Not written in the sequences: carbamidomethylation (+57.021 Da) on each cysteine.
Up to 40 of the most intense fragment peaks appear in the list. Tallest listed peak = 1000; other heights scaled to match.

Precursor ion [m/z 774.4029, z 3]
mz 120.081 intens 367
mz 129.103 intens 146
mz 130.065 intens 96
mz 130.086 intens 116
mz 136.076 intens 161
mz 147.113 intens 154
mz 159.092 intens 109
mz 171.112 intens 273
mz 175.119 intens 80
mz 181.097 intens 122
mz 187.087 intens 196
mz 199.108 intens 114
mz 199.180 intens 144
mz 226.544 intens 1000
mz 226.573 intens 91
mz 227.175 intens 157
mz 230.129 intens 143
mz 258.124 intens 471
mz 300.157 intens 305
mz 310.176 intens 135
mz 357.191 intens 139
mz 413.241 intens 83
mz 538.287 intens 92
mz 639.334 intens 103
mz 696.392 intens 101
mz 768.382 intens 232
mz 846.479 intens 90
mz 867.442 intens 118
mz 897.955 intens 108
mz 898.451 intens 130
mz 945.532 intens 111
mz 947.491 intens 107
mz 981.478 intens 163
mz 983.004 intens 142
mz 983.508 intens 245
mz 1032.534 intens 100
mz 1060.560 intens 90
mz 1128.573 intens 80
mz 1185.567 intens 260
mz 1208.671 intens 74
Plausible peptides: {"AWVAVMELDILRDEGIEYAK": 0.90}
Modifications: none; Elemental formula: C105H165N25O32S; Intensity explained: 38%; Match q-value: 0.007; Protein match: Alpha/beta hydrolase fold-3 domain-containing protein (FOMPIDRAFT_1028181, S8EHZ1); Location: 266-285; Precursor neutral mass: 2320.187 Da; Residues the ladder does not order: A1-W2, M6-I10, L11-A19
Peaks accounted for:
| m/z | ion |
|---|---|
| 258.124 | b2 |
| 300.157 | internal EGI |
| 983.508 | y17^2+ isotope |
| 136.076 | Imm-Y |
| 147.113 | y1 |
| 129.103 | y1-18 |
| 230.129 | a2 |
| 983.004 | y17^2+ |
| 357.191 | b3 |
| 898.451 | y15^2+ isotope |
| 130.086 | y1-17 |
| 159.092 | Imm-W |
| 897.955 | y15^2+ |
| 947.491 | y16^2+ |
| 1032.534 | y18^2+ |
| 1128.573 | b10 |

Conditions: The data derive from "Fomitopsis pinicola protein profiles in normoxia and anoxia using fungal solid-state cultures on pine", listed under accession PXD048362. This one is from Fomitopsis pinicola. The proteins underwent trypsin digestion. MS/MS acquired on Orbitrap Exploris 480.